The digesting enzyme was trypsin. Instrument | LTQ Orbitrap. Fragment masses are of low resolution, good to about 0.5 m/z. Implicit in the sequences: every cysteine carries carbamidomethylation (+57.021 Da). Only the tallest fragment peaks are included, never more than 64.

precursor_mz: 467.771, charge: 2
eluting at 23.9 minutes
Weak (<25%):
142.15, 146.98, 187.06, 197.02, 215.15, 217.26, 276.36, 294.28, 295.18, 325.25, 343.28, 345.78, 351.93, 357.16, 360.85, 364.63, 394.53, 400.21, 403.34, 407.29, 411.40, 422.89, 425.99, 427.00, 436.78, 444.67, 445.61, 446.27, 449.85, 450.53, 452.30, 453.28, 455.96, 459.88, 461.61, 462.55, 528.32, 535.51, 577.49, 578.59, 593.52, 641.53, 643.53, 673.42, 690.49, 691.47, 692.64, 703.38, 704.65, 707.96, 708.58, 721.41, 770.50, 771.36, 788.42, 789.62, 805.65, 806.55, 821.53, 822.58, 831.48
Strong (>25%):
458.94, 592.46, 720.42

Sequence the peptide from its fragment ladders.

Charge 2+ and m/z 467.771 put the neutral mass of the precursor at 933.527 Da.

From the C-terminus, the y series, with water plus one proton (19.018) as its origin:
y2 294.28: +275.26 = a mass that would fit C(+57.02) + D, or F + K/Q, or K/Q + M(+15.99)
y3 407.29: +113.01 = L/I
y5 592.46: +185.17 = a mass that would fit A + N, or G + K/Q
y6 720.42: +127.96 = K/Q
y7 821.53: +101.11 = T
Going from the last y ion to the whole peptide (MH+): 113.00 = L/I

For the b series, read from the N-terminus and start from a proton (1.007):
b2 215.15: +214.14 = a mass that would fit D + V, or L/I + T
b(n) 528.32: +313.17 = an unresolved gap
b(n) 641.53: +113.21 = L/I
b(n) 788.42: +146.89 = F
The whole peptide (MH+ - H2O) lies 128.10 above the last b ion, matching K/Q

Combined: LT(K/Q)<185.17>LF(K/Q). These steps give only the mass of each gap. L = Leu or Ile.

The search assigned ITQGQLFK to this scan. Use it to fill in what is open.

GQ accounts for the 185.17 gap (calc. 185.080).
Total: 933.528 Da calculated, 933.527 Da from the precursor.

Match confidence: confident
Peak labels:
b2 215.15
y2 294.28
b3-H2O 325.25
y6(2+) 360.85
y3 407.29
y7(2+) 411.40
precursor-H2O(2+) 458.94
b5 528.32
y5 592.46
y5 isotope 593.52
b6 641.53
y6-NH3 703.38
y6 720.42
y6 isotope 721.41
b7-NH3 771.36
b7 788.42
b7 isotope 789.62
y7 821.53
y7 isotope 822.58